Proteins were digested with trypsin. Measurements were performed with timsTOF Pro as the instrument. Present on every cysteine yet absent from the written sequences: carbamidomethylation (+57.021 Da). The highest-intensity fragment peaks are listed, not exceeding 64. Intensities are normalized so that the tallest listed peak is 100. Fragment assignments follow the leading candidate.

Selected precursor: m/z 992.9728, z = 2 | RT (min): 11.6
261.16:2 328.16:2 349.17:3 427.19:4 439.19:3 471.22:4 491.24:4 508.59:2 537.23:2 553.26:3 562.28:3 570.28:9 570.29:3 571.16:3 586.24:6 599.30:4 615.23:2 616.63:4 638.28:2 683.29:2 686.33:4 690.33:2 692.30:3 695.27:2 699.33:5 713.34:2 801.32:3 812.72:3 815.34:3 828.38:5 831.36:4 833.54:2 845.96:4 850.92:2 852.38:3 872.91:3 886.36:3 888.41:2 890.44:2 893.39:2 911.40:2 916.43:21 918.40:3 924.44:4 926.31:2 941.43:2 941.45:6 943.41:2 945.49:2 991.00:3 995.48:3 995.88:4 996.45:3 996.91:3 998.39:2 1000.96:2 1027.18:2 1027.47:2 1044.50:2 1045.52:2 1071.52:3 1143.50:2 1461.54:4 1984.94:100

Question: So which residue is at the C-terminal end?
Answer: K = lysine.

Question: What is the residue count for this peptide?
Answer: Residues: 17.

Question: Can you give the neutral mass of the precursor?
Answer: 1983.931 Da = 2 × (m/z − 1.00728).

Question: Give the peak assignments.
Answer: y2 +NK at 261.16, y4 +ET at 491.24, y5 +A at 562.28, y6 +Q at 690.33, y8 +PE at 916.43, y9 +Q at 1044.50, b4 at 471.22, b5 +V at 570.29, b6 +E at 699.33, b7 +E at 828.38, b8 +I at 941.45, y9-NH3 at 1027.47, b5-NH3 at 553.26, b8-NH3 at 924.44, prec at 1984.94, int. NNV at 328.16, y9 iso1 at 1045.52

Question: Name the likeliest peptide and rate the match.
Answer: {"LENNVEEIQPEQAETNK": "99%"}